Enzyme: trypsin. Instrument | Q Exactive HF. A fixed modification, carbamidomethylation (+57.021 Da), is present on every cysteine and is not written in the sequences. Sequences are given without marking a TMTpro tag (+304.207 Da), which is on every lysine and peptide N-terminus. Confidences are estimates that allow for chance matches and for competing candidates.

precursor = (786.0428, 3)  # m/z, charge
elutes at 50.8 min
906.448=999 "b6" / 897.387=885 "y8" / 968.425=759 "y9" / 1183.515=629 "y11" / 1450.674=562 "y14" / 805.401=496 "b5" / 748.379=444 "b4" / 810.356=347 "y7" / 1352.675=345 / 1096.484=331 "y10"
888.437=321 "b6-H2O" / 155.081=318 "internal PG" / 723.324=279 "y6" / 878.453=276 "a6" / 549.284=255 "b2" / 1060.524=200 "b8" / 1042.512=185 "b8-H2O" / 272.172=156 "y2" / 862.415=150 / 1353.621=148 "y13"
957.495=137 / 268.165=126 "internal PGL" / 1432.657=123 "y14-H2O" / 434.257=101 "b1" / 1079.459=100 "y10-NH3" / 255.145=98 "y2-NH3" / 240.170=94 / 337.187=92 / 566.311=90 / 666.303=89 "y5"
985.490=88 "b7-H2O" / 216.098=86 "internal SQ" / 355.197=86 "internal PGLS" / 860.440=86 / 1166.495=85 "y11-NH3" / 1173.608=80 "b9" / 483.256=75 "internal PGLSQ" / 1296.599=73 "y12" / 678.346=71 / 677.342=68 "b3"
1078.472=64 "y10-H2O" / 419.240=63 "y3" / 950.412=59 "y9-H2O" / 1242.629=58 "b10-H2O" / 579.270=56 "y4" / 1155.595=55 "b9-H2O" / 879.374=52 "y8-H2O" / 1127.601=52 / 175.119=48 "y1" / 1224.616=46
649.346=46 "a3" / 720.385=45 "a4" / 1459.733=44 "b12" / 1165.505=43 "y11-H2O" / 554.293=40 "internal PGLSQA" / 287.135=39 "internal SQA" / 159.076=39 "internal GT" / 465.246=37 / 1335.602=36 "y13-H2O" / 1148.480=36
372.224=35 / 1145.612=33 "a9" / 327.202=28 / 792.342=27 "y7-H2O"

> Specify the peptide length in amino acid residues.
It has 20 residues.

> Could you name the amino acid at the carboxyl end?
R = arginine.

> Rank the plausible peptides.
EDQAGTPGLSQASSGSCFPR
Certainty: confident, 99%
Other possibilities: n/a

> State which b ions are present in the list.
b1, b2, b3, b4, b5, b6, b8, b9 and b12.

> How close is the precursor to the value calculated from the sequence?
Calculated m/z 786.0435 implies an error of -0.9 ppm.